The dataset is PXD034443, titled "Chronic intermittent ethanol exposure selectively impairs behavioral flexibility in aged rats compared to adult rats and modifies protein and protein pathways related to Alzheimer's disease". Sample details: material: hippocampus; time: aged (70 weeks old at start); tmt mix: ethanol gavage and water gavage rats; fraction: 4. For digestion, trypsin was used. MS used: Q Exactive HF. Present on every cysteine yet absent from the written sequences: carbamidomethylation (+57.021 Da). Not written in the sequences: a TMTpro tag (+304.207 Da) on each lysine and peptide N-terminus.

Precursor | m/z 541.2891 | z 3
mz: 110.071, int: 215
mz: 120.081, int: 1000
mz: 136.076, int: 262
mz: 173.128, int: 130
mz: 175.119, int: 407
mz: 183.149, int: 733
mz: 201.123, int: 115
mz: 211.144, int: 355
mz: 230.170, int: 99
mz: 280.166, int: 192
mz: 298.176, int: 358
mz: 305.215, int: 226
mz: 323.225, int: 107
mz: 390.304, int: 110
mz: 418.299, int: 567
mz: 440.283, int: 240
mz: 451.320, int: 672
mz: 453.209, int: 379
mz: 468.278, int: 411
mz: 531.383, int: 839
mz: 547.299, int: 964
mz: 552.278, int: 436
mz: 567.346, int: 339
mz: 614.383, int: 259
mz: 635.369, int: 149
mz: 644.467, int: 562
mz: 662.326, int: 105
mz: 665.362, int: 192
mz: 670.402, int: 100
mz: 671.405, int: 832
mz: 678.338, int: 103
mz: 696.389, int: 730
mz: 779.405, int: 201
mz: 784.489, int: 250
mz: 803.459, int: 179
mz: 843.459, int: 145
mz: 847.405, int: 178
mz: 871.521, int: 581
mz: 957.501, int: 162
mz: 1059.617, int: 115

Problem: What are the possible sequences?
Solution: YVEFNLVYDR - 99%

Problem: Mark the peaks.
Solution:
immonium F: 120.081
immonium Y: 136.076
y1: 175.119
tag ion: 305.215
a1: 440.283
y3: 453.209
b1: 468.278
y4: 552.278
b2: 567.346
y5: 665.362
b3: 696.389
y6: 779.405
b4: 843.459
b5: 957.501

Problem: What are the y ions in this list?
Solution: y1, y3, y4, y5 and y6.

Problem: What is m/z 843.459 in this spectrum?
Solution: The signal at m/z 843.459 corresponds to b4, namely the first 4 residues (YVEF), charge 1+.

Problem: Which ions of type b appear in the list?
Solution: b1, b2, b3, b4 and b5.